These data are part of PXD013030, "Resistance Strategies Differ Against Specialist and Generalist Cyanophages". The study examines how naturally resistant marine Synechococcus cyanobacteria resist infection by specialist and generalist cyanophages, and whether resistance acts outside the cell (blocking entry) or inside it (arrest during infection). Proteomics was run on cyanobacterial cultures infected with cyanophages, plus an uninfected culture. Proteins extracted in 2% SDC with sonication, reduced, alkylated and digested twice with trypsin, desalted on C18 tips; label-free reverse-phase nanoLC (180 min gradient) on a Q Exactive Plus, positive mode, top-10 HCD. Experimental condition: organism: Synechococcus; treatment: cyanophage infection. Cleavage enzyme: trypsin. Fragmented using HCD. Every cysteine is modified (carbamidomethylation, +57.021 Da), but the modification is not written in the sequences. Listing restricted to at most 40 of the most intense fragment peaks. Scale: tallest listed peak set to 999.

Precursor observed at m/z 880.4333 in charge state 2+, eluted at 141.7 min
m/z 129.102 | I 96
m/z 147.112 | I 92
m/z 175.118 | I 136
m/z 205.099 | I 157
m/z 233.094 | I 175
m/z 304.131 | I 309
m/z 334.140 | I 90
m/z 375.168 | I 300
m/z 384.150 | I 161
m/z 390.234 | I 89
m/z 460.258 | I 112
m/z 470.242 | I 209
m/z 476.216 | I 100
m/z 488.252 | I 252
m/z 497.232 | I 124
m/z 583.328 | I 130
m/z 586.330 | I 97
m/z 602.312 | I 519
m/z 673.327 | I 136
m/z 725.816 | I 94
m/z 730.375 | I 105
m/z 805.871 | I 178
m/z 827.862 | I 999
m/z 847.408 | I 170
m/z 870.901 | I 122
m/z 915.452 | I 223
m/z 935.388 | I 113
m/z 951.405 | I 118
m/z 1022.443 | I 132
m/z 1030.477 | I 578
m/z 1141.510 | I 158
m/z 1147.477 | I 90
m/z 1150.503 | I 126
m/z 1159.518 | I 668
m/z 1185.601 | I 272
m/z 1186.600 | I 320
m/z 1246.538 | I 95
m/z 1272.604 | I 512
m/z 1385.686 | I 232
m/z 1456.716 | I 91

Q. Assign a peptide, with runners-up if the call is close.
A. TMAALLEN[Deamidated]GQQPDGSVK
Chance of being right: 0.99
Other candidates: none close

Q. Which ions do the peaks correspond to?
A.
129.102: y1-H2O
147.112: y1
205.099: a2
233.094: b2
304.131: b3
375.168: b4
390.234: y4
460.258: a5
470.242: b5-H2O
488.252: b5
583.328: b6-H2O
602.312: y6
730.375: b7
915.452: y9
1030.477: b10
1141.510: b11-NH3
1159.518: y11
1272.604: y12
1385.686: y13
1456.716: y14

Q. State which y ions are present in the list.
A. y1, y4, y6, y9, y11, y12, y13 and y14.

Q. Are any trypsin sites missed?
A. Zero.

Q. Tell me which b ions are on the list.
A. b2, b3, b4, b5, b7 and b10.

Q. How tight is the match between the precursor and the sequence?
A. +3.5 ppm, based on a calculated m/z of 880.4302.